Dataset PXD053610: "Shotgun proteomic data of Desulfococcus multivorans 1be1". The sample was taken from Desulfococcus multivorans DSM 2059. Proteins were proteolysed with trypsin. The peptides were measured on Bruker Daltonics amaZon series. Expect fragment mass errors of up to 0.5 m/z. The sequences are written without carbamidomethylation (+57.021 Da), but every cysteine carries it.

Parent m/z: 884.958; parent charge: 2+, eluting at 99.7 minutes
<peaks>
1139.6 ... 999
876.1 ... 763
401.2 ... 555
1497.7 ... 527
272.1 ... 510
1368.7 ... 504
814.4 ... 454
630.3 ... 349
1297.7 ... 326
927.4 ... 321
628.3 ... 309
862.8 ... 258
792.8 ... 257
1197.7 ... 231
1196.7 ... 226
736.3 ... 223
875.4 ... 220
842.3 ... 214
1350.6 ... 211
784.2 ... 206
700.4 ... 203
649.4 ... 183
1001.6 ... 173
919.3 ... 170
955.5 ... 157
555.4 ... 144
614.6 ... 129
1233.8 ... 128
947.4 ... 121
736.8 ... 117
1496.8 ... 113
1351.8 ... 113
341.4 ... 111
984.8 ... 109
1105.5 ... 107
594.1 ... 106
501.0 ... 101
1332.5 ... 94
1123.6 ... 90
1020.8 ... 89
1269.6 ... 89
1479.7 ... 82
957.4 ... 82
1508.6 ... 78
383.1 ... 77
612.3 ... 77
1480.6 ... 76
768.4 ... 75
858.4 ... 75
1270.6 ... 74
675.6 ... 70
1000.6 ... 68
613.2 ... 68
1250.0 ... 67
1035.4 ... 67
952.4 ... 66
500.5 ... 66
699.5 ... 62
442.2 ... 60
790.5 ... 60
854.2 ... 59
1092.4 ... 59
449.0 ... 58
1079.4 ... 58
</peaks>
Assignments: 272.1 y(2); 383.1 y(3)-H2O; 401.2 y(3); 555.4 b(6)-H2O; 612.3 b(7)-H2O; 628.3 y(5); 630.3 b(7); 649.4 y(12)²⁺; 736.3 y(14)²⁺; 792.8 y(15)²⁺; 814.4 y(7); 842.3 b(9); 876.1 p-H2O²⁺; 927.4 y(8); 955.5 b(10); 1123.6 b(12)-H2O; 1139.6 y(10); 1196.7 y(11); 1269.6 b(13); 1270.6 b(13) 13C; 1297.7 y(12); 1350.6 b(14)-H2O; 1351.8 b(14)-H2O 13C; 1368.7 b(14); 1479.7 b(15)-H2O; 1497.7 b(15)
First choice: IAISSTGPDLDAQVEPR - 0.99
Mods: none
Monoisotopic mass: 1767.9003 Da
Matched intensity: 66%
Bond coverage: 11 of 16
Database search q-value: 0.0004
Protein: Dinitrogenase iron-molybdenum cofactor biosynthesis protein (dsmv_0584, S7UPE8)
Organism: Desulfococcus multivorans
Precursor neutral mass: 1767.901 Da